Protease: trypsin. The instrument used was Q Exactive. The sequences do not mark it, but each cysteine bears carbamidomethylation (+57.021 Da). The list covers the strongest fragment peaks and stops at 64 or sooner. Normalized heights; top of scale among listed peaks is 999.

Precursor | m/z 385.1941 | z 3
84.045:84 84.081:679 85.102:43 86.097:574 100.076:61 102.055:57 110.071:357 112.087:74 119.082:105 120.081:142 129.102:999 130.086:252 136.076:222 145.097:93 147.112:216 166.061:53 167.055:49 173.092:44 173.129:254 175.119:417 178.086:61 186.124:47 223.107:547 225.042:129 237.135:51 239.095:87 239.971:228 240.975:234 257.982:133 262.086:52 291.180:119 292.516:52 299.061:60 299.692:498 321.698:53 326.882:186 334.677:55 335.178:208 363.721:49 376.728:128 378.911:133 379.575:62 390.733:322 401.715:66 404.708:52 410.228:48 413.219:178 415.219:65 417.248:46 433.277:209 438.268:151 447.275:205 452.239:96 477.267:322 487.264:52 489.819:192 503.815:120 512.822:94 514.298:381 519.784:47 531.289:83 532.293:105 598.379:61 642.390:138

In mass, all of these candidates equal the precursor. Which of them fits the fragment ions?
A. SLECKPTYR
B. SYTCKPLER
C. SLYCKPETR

Candidate B. Matched ions (b and y): 1 for A, 7 for B and 1 for C.

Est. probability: 99%
What each peak is: {"84.045": "imm. E-H2O", "84.081": "imm. K-NH3", "86.097": "imm. L/I", "102.055": "imm. E", "112.087": "imm. R-NH3", "136.076": "imm. Y", "175.119": "y(1)", "223.107": "a(2)", "321.698": "y(5)(2+)", "401.715": "y(6)(2+)", "417.248": "y(3)", "452.239": "y(7)(2+)", "514.298": "y(4)", "642.390": "y(5)"}